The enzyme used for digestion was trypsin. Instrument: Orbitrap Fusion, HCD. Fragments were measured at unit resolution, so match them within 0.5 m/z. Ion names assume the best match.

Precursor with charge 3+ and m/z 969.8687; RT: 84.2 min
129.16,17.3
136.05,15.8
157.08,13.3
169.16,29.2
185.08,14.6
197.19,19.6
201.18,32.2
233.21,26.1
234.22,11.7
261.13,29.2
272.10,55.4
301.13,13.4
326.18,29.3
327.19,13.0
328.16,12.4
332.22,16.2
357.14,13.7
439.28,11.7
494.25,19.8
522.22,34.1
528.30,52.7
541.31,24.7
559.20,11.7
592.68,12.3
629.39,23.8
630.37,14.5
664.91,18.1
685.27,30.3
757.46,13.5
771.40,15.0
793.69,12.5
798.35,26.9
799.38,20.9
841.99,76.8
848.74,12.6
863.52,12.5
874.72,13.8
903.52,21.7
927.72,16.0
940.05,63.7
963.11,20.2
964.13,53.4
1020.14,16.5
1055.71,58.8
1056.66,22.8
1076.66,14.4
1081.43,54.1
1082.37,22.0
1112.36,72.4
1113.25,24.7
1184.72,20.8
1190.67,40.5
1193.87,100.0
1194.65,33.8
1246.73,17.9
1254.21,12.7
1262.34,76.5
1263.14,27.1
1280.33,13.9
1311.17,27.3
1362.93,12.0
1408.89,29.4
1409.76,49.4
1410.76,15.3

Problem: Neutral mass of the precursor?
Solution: With 1.00728 as the proton mass, (m/z − 1.00728) × 3 = 2906.584 Da.

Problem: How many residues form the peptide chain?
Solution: The peptide has 26 residues.

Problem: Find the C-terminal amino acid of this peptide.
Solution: K, lysine.

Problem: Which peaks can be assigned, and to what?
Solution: 528.30 [y5], 629.39 [y6], 757.46 [y7], 863.52 [y15++], 1055.71 [y19++], 1112.36 [y20++], 1193.87 [y21++], 1262.34 [y22++], 841.99 [y22+++], 201.18 [b2], 272.10 [b3], 522.22 [b5], 685.27 [b6], 798.35 [b7], 963.11 [b17++], 1190.67 [b21++], 129.16 [y1-H2O], 1184.72 [y21-H2O++], 1409.76 [y25-H2O++], 357.14 [a4], 494.25 [a5], 964.13 [precursor-H2O+++], 136.05 [immonium Y]

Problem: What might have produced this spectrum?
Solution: AEAIHYIGDLVQRTEVELLKTPNLGK [99%]

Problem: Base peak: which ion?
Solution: m/z 1193.87 is y21++: the last 21 residues (YIGDLVQRTEVELLKTPNLGK), charge 2+.

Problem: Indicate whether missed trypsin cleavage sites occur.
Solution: 2 altogether: after R13 and K20.

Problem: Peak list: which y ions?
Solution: y5, y6, y7, y15, y19, y20, y21 and y22.